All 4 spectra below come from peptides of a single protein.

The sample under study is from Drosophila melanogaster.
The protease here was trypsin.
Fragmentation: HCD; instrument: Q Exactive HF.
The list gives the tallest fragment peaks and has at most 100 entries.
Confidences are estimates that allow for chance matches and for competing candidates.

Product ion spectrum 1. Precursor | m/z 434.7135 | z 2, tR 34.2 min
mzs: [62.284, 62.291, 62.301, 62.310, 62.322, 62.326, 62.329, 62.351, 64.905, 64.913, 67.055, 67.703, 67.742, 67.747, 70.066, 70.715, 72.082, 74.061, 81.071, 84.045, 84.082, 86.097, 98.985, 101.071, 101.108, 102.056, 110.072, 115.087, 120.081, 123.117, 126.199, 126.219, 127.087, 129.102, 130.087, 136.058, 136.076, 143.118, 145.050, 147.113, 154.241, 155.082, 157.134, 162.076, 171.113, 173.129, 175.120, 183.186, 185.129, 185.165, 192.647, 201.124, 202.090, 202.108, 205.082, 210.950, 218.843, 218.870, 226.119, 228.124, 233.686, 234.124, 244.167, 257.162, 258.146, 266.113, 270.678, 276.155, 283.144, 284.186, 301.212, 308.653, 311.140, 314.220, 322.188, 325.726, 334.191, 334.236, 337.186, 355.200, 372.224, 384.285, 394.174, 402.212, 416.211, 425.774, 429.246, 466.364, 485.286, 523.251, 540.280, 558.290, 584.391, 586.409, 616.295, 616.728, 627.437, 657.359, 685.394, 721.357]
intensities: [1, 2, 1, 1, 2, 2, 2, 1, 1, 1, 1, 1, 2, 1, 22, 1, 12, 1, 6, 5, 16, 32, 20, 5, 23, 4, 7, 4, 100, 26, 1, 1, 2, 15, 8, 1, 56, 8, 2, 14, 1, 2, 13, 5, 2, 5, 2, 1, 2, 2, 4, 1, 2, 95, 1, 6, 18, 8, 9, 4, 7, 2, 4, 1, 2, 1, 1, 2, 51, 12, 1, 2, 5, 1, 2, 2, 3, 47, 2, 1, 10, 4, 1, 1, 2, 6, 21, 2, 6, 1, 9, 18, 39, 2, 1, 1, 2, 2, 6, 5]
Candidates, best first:
  FYEGPQK	almost certain
Labelled peaks: 70.07 is imm(P), 84.05 is imm(E-18), 84.08 is imm(K-17), 101.07 is imm(Q), 101.11 is imm(K), 102.06 is imm(E), 120.08 is imm(F), 129.10 is y_1-18, 130.09 is y_1-17, 136.08 is imm(Y), 147.11 is y_1, 257.16 is y_2-18, 258.15 is y_2-17, 283.14 is a_2, 311.14 is b_2, 355.20 is y_3-17, 372.22 is y_3, 429.25 is y_4, 540.28 is y_5-18, 558.29 is y_5, 721.36 is y_6

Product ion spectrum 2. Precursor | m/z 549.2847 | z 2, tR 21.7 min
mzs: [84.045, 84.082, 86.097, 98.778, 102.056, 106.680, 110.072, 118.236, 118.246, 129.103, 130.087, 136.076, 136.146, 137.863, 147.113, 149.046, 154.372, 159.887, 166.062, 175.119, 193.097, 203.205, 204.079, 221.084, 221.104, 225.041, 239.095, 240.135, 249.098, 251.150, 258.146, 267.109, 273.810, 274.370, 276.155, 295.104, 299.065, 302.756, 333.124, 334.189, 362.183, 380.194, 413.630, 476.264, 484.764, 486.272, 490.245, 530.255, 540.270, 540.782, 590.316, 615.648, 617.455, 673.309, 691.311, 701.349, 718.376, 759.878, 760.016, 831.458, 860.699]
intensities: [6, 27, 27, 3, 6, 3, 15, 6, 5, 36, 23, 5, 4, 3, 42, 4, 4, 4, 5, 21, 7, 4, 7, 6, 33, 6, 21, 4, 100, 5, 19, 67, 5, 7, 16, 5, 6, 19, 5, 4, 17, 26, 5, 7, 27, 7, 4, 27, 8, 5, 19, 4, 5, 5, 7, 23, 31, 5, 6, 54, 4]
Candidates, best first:
  EHIQNSLEK	almost certain
Labelled peaks: 84.05 is imm(E-18), 84.08 is imm(K-17), 86.10 is imm(L/I), 102.06 is a_1, 110.07 is imm(H), 129.10 is y_1-18, 130.09 is y_1-17, 147.11 is y_1, 249.10 is b_2-18, 251.15 is int(HI), 258.15 is y_2-18, 267.11 is b_2, 276.16 is y_2, 362.18 is b_3-18, 380.19 is b_3, 476.26 is y_4, 484.76 is y_8^2+, 490.25 is b_4-18, 540.27 is precursor-18^2+, 590.32 is y_5, 691.31 is b_6-18, 701.35 is y_6-17, 718.38 is y_6, 831.46 is y_7

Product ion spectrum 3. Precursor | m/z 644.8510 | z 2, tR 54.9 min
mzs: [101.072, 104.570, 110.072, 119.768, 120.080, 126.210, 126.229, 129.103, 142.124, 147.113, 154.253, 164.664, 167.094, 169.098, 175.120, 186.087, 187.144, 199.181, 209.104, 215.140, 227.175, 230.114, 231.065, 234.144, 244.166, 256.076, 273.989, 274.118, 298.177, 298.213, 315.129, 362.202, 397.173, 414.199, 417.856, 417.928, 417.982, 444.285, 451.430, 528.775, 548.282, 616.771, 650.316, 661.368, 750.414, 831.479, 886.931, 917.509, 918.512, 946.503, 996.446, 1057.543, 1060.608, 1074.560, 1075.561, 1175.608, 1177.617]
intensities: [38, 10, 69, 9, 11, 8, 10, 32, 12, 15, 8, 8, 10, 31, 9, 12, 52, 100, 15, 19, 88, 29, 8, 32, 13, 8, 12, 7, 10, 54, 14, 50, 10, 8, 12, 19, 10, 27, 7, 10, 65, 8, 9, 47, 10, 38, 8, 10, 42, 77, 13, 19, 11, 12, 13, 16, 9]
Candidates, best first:
  ITQDGLLWGASK	almost certain
Labelled peaks: 101.07 is imm(Q), 129.10 is y_1-18, 147.11 is y_1, 187.14 is a_2, 215.14 is b_2, 234.14 is y_2, 362.20 is y_4, 414.20 is int(QDGL), 528.78 is y_10-18^2+, 548.28 is y_5, 661.37 is y_6, 831.48 is y_8, 946.50 is y_9, 1057.54 is y_10-17, 1074.56 is y_10, 1075.56 is y_10 iso1, 1175.61 is y_11

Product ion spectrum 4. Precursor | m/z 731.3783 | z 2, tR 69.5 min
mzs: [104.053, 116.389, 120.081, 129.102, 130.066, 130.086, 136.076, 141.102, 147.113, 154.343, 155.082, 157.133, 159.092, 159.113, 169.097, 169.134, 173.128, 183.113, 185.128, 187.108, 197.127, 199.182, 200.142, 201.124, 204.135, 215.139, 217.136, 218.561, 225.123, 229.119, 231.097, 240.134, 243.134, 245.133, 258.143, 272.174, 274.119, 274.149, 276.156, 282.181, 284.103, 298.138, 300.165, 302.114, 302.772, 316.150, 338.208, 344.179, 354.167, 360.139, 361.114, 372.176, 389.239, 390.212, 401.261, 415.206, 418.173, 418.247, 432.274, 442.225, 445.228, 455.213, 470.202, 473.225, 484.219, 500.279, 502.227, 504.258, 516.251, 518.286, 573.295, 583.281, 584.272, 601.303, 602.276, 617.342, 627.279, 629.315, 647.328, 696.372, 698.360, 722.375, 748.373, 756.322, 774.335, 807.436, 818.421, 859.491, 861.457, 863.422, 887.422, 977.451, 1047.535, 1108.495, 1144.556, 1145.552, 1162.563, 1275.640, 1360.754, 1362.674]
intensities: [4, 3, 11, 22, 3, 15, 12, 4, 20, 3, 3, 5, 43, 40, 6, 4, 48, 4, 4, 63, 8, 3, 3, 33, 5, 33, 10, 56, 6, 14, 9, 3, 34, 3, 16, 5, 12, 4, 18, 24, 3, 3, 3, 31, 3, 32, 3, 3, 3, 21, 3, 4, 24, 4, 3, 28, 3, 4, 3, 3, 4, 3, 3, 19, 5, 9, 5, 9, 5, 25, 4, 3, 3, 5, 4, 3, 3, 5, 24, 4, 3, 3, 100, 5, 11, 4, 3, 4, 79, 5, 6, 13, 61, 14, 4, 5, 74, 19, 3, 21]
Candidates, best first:
  VSIDWLTEEIEK	almost certain
Labelled peaks: 129.10 is y_1-18, 130.09 is y_1-17, 147.11 is y_1, 159.09 is imm(W), 159.11 is a_2, 169.10 is b_2-18, 173.13 is int(SI-28), 183.11 is int(SI-18), 187.11 is b_2, 197.13 is int(LT-18), 201.12 is int(SI), 215.14 is int(LT), 225.12 is int(EI-18), 229.12 is int(ID), 231.10 is int(TE), 243.13 is int(EI), 258.14 is y_2-18, 274.12 is int(DW-28), 276.16 is y_2, 282.18 is b_3-18, 298.14 is int(SID-18), 302.11 is int(DW), 316.15 is int(SID), 344.18 is int(LTE), 354.17 is int(EEI-18), 360.14 is int(TEE), 372.18 is int(EEI), 389.24 is y_3, 473.23 is int(LTEE), 500.28 is y_4-18, 502.23 is int(SIDW), 518.29 is y_4, 583.28 is b_5-18, 601.30 is b_5, 629.32 is y_5-18, 647.33 is y_5, 696.37 is b_6-18, 722.38 is precursor-18^2+, 748.37 is y_6, 861.46 is y_7, 1047.54 is y_8, 1144.56 is y_9-18, 1145.55 is y_9-17, 1162.56 is y_9, 1275.64 is y_10, 1362.67 is y_11

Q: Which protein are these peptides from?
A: Probable elongation factor 1-delta (eEF1delta, Q9VL18).

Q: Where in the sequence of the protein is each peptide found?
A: FYEGPQK (23-29), EHIQNSLEK (48-56), ITQDGLLWGASK (196-207), VSIDWLTEEIEK (229-240).

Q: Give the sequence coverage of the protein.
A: They cover 40 of 256 residues (16%).